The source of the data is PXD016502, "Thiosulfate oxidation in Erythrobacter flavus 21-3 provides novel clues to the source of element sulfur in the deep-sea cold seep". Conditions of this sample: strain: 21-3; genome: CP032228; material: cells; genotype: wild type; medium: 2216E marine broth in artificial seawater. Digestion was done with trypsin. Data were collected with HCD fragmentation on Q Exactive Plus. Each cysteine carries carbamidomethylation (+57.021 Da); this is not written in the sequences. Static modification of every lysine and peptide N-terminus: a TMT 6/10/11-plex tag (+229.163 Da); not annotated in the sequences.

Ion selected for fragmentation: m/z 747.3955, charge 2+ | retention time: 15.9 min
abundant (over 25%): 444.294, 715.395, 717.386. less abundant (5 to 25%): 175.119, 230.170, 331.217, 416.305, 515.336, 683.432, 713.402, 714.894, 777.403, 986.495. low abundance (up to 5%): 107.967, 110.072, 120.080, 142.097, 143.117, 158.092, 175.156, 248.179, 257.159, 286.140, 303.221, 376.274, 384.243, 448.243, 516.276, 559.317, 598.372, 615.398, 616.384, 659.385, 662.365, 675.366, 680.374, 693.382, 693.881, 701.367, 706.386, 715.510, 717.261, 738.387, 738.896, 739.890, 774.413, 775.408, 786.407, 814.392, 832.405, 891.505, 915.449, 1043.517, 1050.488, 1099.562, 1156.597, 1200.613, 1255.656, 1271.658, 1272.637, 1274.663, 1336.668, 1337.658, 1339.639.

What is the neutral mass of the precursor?
1492.776 Da; that is (m/z − 1.00728) times 2.

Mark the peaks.
ion	m/z
y1 +R	175.119
y5	559.317
y7 +GT	717.386
y8 +D	832.405
b1 +T	331.217
b2 +I	444.294
b3 +A	515.336
b4 +M(ox)	662.365
b5 +D	777.403
b8 +GTD	1050.488
y1-NH3	158.092
y2-NH3	257.159
y8-H2O	814.392
y9-CH4SO	915.449
y11-CH4SO	1099.562
b4-CH4SO	598.372
b5-CH4SO	713.402
b8-CH4SO	986.495
b9-CH4SO	1043.517
b10-CH4SO	1156.597
a1	303.221
a2	416.305
parent-CH4SO^2+	715.395
parent-H2O^2+	738.387
parent-NH3^2+	738.896
int. DGL	286.140
cleaved tag	230.170

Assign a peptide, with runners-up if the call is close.
TIAM(ox)DGTDGLVR (confidence 0.99)

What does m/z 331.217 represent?
The peak at m/z 331.217 is the ion b1, which here means the first residue (T), charge 1+.